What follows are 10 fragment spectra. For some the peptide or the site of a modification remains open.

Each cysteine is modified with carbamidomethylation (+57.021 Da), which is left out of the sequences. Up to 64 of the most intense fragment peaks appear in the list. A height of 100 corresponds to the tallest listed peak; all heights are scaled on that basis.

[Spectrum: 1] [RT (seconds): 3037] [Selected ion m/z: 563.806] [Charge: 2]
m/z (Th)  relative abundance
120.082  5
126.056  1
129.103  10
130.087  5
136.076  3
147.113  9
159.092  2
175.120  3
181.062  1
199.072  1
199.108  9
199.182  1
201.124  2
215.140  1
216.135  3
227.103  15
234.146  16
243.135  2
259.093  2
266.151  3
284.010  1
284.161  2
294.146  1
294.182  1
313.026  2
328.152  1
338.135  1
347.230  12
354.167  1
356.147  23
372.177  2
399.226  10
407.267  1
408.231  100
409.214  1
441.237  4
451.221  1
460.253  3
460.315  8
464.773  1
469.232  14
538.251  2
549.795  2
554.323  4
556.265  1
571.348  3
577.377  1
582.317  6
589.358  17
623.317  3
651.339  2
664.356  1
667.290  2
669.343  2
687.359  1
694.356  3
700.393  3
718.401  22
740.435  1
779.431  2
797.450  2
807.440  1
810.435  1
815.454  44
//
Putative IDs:
  [Gln->pyro-Glu]-QSLPEEILSK, 99%
Mods: cyclisation to pyroglutamate on the N-terminus
From protein: cGMP-dependent protein kinase 1 (PRKG1, Q13976)
Ion assignments: 408.231 y7++; 815.454 y7; 356.147 internal-PEE; 718.401 y6; 589.358 y5; 234.146 y2; 227.103 internal-PE; 469.232 internal-LPEE; 347.230 y3; 399.226 y7-H2O++; 129.103 y1-H2O; 147.113 y1; 199.108 internal-PE-CO; 460.315 y4; 582.317 internal-PEEIL; 130.087 y1-NH3; 216.135 y2-H2O; 571.348 y5-H2O; 700.393 y6-H2O; 372.177 internal-EEI; 538.251 b5; 259.093 internal-EE; 201.124 internal-SL; 243.135 internal-EI; 797.450 y7-H2O; 667.290 b6; 284.161 a3; 464.773 y8++; 294.146 b3-H2O; 409.214 b4; 215.140 internal-EI-CO; 181.062 b2-H2O; 338.135 internal-PEE-H2O; 354.167 internal-EEI-H2O; 199.072 b2

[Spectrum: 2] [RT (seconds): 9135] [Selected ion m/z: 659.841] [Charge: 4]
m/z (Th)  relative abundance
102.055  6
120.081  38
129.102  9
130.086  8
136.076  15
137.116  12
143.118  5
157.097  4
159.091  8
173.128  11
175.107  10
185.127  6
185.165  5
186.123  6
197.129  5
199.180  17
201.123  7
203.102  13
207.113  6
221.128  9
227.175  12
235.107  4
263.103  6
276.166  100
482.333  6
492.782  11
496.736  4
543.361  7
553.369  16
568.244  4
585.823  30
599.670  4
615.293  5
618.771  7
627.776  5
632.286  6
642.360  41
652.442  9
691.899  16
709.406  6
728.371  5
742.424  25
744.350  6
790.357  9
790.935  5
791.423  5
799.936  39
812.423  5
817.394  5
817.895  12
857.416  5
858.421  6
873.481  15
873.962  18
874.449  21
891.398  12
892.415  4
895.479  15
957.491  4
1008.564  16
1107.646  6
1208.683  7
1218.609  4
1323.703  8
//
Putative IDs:
  TTGKEDTGTFDTVLWAIGRVPDTR, 90%
Mods: none
From protein: Thioredoxin reductase 2, mitochondrial (TXNRD2, Q9NNW7)
Ion assignments: 276.166 y2; 642.360 y11++; 799.936 y14++; 120.081 immonium F; 585.823 y10++; 742.424 y13++; 691.899 y12++; 203.102 b2; 817.895 b15-H2O++; 891.398 b9; 492.782 y9++; 173.128 internal-TV-CO; 175.107 a2; 790.357 b8; 159.091 immonium W; 618.771 b12-H2O++; 201.123 internal-TV; 185.127 internal-AI; 263.103 internal-FD; 632.286 b6; 102.055 immonium E; 186.123 internal-GK; 627.776 b12++; 791.423 y14-NH3++; 197.129 internal-VP; 790.935 y14-H2O++; 568.244 b11-H2O++; 235.107 internal-FD-CO

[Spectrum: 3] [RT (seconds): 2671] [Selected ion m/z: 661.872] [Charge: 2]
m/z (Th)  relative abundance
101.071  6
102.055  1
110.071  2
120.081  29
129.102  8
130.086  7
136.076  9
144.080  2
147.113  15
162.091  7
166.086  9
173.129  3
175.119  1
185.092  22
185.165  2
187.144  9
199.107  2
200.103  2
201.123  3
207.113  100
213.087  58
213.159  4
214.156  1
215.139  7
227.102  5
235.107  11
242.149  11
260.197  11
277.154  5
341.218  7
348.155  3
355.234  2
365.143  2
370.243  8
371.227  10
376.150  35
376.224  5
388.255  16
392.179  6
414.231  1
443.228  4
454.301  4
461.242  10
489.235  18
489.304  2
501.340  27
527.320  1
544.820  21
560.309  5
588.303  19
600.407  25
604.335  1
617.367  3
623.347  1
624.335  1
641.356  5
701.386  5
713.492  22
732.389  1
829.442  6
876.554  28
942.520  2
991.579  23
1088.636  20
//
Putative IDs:
  SFPDYLVIQIK, 99%
Mods: none
From protein: Ubiquitin carboxyl-terminal hydrolase 5 (USP5, P45974)
Ion assignments: 207.113 a2; 213.087 internal-PD; 376.150 internal-PDY; 120.081 immonium F; 876.554 y7; 501.340 y4; 600.407 y5; 991.579 y8; 713.492 y6; 185.092 internal-PD-CO; 544.820 y9++; 1088.636 y9; 588.303 internal-PDYLV; 489.235 internal-PDYL; 388.255 y3; 147.113 y1; 260.197 y2; 235.107 b2; 242.149 internal-IQ; 371.227 y3-NH3; 136.076 immonium Y; 370.243 y3-H2O; 129.102 y1-H2O; 130.086 y1-NH3; 341.218 internal-VIQ; 101.071 immonium Q; 392.179 internal-DYL; 277.154 internal-YL; 376.224 internal-YLV; 701.386 internal-PDYLVI; 213.159 internal-LV; 454.301 internal-LVIQ; 489.304 internal-YLVI; 355.234 internal-IQI; 185.165 internal-LV-CO; 214.156 internal-IQ-CO

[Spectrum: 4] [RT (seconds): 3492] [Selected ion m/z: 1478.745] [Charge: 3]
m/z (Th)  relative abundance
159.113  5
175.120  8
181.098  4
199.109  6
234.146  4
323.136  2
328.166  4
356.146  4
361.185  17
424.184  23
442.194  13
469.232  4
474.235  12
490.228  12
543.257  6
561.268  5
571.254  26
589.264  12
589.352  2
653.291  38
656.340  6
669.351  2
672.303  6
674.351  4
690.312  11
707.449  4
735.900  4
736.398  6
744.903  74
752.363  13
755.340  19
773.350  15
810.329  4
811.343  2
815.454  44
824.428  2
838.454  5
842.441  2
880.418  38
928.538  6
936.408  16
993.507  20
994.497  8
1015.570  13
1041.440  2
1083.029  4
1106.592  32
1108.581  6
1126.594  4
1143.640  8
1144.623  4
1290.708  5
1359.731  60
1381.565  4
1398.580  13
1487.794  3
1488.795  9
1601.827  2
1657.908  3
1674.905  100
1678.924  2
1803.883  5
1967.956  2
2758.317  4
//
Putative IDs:
  CFQTIMMRTGLIKHTEYMEFLKSVPTFQSLPEEILSK as its M+1 isotope, 60%
  CFQ[Deamidated]TIMMRTGLIKHTEYMEFLKSVPTFQSLPEEILSK, 30%
From protein: cGMP-dependent protein kinase 1 (PRKG1, Q13976)
Ion assignments (best match): 1674.905 y15; 744.903 y13++; 815.454 y7; 1015.570 y9; 474.235 internal-PTFQ; 1488.795 y13; 1143.640 y10; 928.538 y8; 736.398 y13-H2O++ isotope; 561.268 internal-PTFQS; 1290.708 y11; 1126.594 y10-NH3; 469.232 internal-LPEE; 234.146 y2; 735.900 y13-H2O++; 674.351 internal-PTFQSL; 356.146 internal-PEE; 589.352 y5; 669.351 internal-PEEILS

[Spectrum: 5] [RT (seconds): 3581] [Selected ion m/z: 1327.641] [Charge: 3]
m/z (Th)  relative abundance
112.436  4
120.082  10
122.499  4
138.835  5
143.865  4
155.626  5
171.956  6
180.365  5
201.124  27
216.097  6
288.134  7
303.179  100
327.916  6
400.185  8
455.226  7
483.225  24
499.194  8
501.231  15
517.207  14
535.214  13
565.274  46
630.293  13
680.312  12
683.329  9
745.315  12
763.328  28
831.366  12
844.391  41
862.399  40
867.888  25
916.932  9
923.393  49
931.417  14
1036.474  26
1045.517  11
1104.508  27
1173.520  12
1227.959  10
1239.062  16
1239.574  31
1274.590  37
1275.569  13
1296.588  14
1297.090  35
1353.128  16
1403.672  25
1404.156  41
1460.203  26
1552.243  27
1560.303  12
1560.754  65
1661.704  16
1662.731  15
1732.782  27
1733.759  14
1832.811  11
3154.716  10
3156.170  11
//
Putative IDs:
  DLGGGTFDVSLLTIDNGVFEVVATNGDTHLGGEDFDQR, 90%
Mods: none
From protein: Endoplasmic reticulum chaperone BiP (HSPA5, P11021)
Ion assignments: 303.179 y2; 923.393 y8; 565.274 y4; 844.391 b9-H2O; 862.399 b9; 1274.590 y11; 1297.090 y24++ isotope; 1239.574 y23++ isotope; 763.328 b8; 1732.782 y16; 201.124 a2; 1036.474 y9; 1460.203 y27++; 1403.672 y26++; 483.225 b6-H2O; 1661.704 y15; 1239.062 y23++; 1353.128 y25++; 501.231 b6; 1296.588 y24++; 931.417 b10-H2O; 630.293 b7-H2O; 1173.520 y10; 680.312 y5; 745.315 b8-H2O; 831.366 y15++; 120.082 immonium F; 400.185 b5; 216.097 internal-TN

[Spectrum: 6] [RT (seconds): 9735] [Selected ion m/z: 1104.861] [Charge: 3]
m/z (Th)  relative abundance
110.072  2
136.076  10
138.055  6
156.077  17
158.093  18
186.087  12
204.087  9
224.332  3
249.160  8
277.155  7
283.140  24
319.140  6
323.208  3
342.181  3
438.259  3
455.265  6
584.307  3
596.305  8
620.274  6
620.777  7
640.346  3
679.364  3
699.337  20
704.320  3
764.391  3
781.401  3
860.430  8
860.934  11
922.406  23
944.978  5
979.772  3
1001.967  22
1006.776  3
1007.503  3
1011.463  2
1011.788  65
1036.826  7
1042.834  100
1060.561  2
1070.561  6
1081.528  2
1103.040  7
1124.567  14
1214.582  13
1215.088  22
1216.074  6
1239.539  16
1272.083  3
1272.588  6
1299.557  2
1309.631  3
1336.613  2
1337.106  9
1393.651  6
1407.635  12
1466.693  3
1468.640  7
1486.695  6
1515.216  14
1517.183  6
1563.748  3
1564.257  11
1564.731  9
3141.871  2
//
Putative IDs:
  NAPPFLEDPSQLPPKDGTPAPGYPSYQQYH as its M+1 isotope, 90%
Mods: none
From protein: Mitochondrial import inner membrane translocase subunit Tim17-B (TIMM17B, O60830)
Ion assignments: 1042.834 y28+++; 283.140 b3; 922.406 y7; 1001.967 y18++; 1215.088 y22++ isotope; 699.337 internal-PPFLED; 158.093 a2; 156.077 y1; 1239.539 y10; 1515.216 y27++; 1214.582 y22++; 1407.635 y12; 186.087 b2; 1564.257 y28++ isotope; 136.076 immonium Y; 1337.106 y24++ isotope; 596.305 internal-PPKDGT; 620.777 y10++ isotope; 455.265 internal-PPFL; 620.274 y10++; 319.140 y2; 640.346 b6; 704.320 y12++; 1309.631 b12; 323.208 internal-PPK; 1563.748 y28++; 584.307 internal-PPFLE; 1466.693 y26++; 342.181 internal-PPF; 110.072 immonium H; 1336.613 y24++

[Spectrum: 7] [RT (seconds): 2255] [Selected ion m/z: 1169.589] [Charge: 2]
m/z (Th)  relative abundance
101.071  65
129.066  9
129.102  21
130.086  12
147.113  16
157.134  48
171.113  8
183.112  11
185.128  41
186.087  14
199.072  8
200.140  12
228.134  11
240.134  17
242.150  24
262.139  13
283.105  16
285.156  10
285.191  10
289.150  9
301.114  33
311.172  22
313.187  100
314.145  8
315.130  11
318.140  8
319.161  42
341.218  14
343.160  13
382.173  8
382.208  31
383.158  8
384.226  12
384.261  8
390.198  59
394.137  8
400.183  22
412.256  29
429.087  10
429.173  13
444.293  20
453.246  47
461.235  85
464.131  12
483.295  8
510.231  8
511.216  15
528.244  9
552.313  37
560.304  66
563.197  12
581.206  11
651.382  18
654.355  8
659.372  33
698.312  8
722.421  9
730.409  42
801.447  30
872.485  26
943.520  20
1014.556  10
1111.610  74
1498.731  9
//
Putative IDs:
  ALQVN[Deamidated]GQQGGGSEPAAAAAVVAAGDK, 65%
  ALQVNGQQ[Deamidated]GGGSEPAAAAAVVAAGDK, 15%
  ALQVNGQ[Deamidated]QGGGSEPAAAAAVVAAGDK, 10%
  ALQVNGQQGGGSEPAAAAAVVAAGDK as its M+1 isotope, 5%
From protein: Poly(U)-binding-splicing factor PUF60 (PUF60, Q9UHX1)
Ion assignments (best match): 313.187 b3; 461.235 y5; 1111.610 y13; 560.304 y6; 101.071 immonium Q; 390.198 y4; 157.134 a2; 453.246 internal-PAAAAA; 730.409 y8; 319.161 y3; 185.128 b2; 659.372 y7; 301.114 internal-N[Deamidated]GQ; 382.208 internal-PAAAA; 801.447 y9; 412.256 b4; 872.485 y10; 242.150 internal-LQ; 400.183 internal-QVN[Deamidated]G; 311.172 internal-PAAA; 129.102 y1-H2O; 943.520 y11; 240.134 internal-PAA; 147.113 y1; 186.087 internal-GQ; 341.218 internal-LQV; 429.173 internal-N[Deamidated]GQQ; 343.160 internal-QVN[Deamidated]; 262.139 y2; 200.140 internal-QV-CO; 130.086 y1-NH3; 228.134 internal-QV; 315.130 internal-AAGD; 1014.556 y12; 285.191 a3; 285.156 internal-AAAA; 129.066 internal-AG; 384.261 a4; 314.145 internal-GQQ; 171.113 internal-AV

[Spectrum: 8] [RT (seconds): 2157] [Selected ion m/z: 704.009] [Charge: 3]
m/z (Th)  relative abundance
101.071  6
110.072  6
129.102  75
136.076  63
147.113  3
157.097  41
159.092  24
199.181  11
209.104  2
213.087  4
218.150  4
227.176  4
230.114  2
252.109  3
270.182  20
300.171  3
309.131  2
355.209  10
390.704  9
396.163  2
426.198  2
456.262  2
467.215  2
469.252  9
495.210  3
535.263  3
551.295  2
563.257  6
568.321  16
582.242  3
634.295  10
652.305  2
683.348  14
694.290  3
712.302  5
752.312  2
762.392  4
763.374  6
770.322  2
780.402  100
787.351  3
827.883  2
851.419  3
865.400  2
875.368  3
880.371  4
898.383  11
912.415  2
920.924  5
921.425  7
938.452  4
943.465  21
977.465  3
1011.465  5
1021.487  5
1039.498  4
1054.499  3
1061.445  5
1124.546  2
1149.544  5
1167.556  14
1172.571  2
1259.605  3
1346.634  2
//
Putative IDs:
  [Carbamyl]-IIWGNHSSTQYPDVNHAK, 99%
Mods: carbamylation on the N-terminus
From protein: Malate dehydrogenase, cytoplasmic (MDH1, P40925)
Ion assignments: 780.402 y7; 129.102 a1; 136.076 immonium Y; 157.097 b1; 159.092 immonium W; 943.465 y8; 270.182 b2; 568.321 y5; 683.348 y6; 1167.556 b10; 355.209 y3; 634.295 internal-PDVNHA; 390.704 y7++; 469.252 y4; 921.425 b8-NH3; 110.072 immonium H; 763.374 y7-NH3; 563.257 internal-PDVNH; 101.071 immonium Q; 1021.487 b9-H2O; 920.924 y16++; 1149.544 b10-H2O; 1039.498 b9; 218.150 y2; 762.392 y7-H2O; 213.087 internal-PD; 938.452 b8; 495.210 internal-WGNH; 252.109 internal-NH; 300.171 internal-IW; 147.113 y1; 1259.605 y11; 977.465 y17++; 1054.499 y9-NH3; 851.419 b7; 230.114 internal-TQ; 309.131 internal-GNH; 456.262 b3; 912.415 y16-NH3++; 551.295 y5-NH3; 209.104 internal-HA; 1172.571 y10; 827.883 y15++; 1346.634 y12; 426.198 internal-PDVN; 396.163 internal-GNHS

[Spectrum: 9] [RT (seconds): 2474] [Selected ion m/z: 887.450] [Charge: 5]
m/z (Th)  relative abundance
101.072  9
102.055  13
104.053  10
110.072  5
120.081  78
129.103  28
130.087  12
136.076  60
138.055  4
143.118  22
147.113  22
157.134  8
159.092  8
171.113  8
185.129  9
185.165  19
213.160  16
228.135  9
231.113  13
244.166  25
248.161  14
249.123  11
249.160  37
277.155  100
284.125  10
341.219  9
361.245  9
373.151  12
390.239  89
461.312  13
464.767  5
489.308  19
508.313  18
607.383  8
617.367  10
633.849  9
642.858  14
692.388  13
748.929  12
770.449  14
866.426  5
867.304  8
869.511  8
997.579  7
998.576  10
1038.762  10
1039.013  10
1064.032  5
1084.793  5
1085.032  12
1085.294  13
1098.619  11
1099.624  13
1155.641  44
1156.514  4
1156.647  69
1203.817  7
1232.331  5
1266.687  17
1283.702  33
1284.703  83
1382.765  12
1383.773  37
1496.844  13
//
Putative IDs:
  [Carbamyl]-WPIAHQWPQGPSAVDAAFSWEEKLYLVQGTQVYVFLTK, 90%
Mods: carbamylation on the N-terminus
From protein: Hemopexin (HPX, P02790)
Ion assignments: 390.239 internal-LYL; 120.081 immonium F; 136.076 immonium Y; 1155.641 y10; 1283.702 y11; 129.103 y1-H2O; 147.113 y1; 489.308 internal-LYLV; 508.313 y4; 770.449 y6; 248.161 y2; 1099.624 y9 isotope; 102.055 immonium E; 130.087 y1-NH3; 1382.765 y12; 1098.619 y9; 361.245 y3; 101.072 immonium Q; 341.219 internal-LVQ; 869.511 y7; 607.383 y5; 159.092 immonium W; 997.579 y8; 110.072 immonium H

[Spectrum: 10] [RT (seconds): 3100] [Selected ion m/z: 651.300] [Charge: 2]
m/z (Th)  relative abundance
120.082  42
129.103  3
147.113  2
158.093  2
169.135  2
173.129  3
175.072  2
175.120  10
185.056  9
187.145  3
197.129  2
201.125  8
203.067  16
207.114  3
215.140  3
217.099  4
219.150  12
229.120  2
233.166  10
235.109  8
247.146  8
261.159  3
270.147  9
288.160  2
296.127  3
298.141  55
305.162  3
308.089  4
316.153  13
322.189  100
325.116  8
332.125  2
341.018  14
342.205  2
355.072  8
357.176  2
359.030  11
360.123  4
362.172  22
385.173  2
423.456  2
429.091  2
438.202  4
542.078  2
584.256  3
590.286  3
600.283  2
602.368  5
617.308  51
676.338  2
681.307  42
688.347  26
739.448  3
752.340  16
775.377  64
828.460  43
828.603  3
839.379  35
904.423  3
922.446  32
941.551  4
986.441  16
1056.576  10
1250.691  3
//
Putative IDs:
  DSLFSAPM[Oxidation]DFR, 99%
Mods: oxidation on M8
From protein: Dickkopf-like protein 1 (DKKL1, Q9UK85)
Ion assignments: 322.189 y2; 775.377 y7-CH4SO; 298.141 b3-H2O; 617.308 y5-CH4SO; 681.307 y5; 120.082 immonium F; 839.379 y7; 922.446 y8-CH4SO; 688.347 y6-CH4SO; 986.441 y8; 203.067 b2; 752.340 y6; 316.153 b3; 175.120 y1; 233.166 internal-LF-CO; 185.056 b2-H2O; 201.125 internal-SL; 235.109 internal-FS; 360.123 internal-PM[Oxidation]D; 217.099 internal-FS-H2O; 305.162 y2-NH3; 173.129 internal-SL-CO; 261.159 internal-LF; 207.114 internal-FS-CO; 584.256 y4; 175.072 a2; 158.093 y1-NH3; 288.160 a3

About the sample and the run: In terms of species, the sample is from Homo sapiens. Note that fragmentation was by HCD.